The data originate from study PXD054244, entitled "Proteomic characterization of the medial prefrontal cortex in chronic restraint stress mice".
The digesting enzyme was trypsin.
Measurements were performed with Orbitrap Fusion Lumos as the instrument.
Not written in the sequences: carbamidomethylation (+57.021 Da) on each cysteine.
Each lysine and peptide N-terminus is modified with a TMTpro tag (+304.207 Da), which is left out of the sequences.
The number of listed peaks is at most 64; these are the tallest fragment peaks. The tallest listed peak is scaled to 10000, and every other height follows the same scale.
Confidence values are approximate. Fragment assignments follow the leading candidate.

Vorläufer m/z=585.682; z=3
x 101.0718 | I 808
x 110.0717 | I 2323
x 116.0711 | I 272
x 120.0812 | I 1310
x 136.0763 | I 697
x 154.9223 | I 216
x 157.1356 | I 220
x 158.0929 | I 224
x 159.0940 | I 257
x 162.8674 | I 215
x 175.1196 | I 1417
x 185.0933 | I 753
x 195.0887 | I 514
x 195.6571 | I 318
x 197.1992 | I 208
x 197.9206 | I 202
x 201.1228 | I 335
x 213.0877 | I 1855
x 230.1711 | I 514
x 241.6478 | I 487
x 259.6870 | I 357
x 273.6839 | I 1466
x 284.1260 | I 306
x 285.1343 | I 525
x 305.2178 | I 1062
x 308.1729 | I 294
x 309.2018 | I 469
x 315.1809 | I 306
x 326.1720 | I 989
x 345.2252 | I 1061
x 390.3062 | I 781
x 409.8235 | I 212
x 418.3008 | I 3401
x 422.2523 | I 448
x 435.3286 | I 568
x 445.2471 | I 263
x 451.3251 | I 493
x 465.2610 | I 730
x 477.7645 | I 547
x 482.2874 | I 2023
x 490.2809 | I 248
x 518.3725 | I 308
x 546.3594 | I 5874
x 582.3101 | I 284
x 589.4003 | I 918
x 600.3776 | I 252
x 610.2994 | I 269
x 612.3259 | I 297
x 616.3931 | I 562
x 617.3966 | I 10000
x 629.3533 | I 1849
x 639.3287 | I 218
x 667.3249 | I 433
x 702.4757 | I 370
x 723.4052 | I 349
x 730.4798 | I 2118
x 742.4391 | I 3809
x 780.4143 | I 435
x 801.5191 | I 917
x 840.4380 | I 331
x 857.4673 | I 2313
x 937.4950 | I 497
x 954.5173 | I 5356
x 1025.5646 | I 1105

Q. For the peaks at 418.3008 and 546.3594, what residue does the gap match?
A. Subtraction gives 128.0586, which matches the residue mass of glutamine (Q) (128.0586).

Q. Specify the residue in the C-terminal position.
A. Residue: arginine (R).

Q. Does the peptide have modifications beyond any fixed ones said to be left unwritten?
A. No, nothing to report.

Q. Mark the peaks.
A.
175.1196  y1
345.2252  y3
482.2874  y4
241.6478  y4^2+
629.3533  y5
315.1809  y5^2+
742.4391  y6
857.4673  y7
954.5173  y8
477.7645  y8^2+
1025.5646  y9
418.3008  b1
546.3594  b2
617.3966  b3
730.4798  b4
801.5191  b5
158.0929  y1-NH3
465.2610  y4-NH3
612.3259  y5-NH3
840.4380  y7-NH3
937.4950  y8-NH3
390.3062  a1
589.4003  a3
185.0933  int. PD-CO
195.0887  int. HG
213.0877  int. PD
284.1260  int. APD
285.1343  int. FH
308.1729  int. HGL
326.1720  int. PDL
610.2994  int. PDLFH
667.3249  int. PDLFHG
101.0718  imm. Q
110.0717  imm. H
120.0812  imm. F
305.2178  tag ion

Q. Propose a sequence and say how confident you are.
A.
  LQALAPDLFHGLR: firm

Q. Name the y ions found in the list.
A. y1, y3, y4, y5, y6, y7, y8 and y9.

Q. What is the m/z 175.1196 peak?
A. m/z 175.1196 corresponds to y1, i.e. the last residue (R), charge 1+.